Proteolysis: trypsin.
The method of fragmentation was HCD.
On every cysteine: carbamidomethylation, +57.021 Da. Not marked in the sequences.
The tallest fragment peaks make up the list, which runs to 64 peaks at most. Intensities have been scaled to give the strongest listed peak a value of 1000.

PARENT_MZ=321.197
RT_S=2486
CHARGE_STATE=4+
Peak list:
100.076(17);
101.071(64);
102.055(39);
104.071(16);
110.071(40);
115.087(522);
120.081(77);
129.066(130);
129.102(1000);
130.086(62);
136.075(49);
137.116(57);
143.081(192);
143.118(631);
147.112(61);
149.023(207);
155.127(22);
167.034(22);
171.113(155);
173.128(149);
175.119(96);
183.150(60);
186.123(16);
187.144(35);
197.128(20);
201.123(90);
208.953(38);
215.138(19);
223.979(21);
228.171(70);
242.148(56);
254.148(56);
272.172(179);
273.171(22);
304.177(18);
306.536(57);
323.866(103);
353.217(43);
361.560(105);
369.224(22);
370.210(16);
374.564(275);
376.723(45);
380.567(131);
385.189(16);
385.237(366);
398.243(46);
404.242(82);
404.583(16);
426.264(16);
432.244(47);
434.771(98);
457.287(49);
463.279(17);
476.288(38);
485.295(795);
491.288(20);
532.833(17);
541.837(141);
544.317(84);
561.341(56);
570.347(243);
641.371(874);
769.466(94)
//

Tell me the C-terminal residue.
Arginine, i.e. R.

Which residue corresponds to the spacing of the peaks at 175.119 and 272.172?
The distance between the peaks is 97.053, which fits the residue mass of proline (P), 97.053.

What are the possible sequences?
AAGLTVKPSGKPR
Conf.: 0.99

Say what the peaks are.
175.119  y1
272.172  y2
457.287  y4
544.317  y5
641.371  y6
769.466  y7
385.237  y7++
434.771  y8++
485.295  y9++
323.866  y9+++
541.837  y10++
361.560  y10+++
570.347  y11++
380.567  y11+++
404.242  y12+++
143.081  b2
376.723  y7-NH3++
476.288  y9-H2O++
532.833  y10-H2O++
561.341  y11-H2O++
115.087  a2
101.071  internal AG-CO
129.066  internal AG
143.118  internal GL-CO
171.113  internal GL
173.128  internal TV-CO
186.123  internal GK
187.144  internal LT-CO
197.128  internal LT-H2O
201.123  internal TV
215.138  internal LT
228.171  internal VK
242.148  internal AGL
370.210  internal KPSG

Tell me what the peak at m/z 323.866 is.
The signal at m/z 323.866 corresponds to y9+++, namely the last 9 residues (TVKPSGKPR), charge 3+.

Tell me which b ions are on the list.
b2.

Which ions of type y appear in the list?
y1, y2, y4, y5, y6, y7, y8, y9, y10, y11 and y12.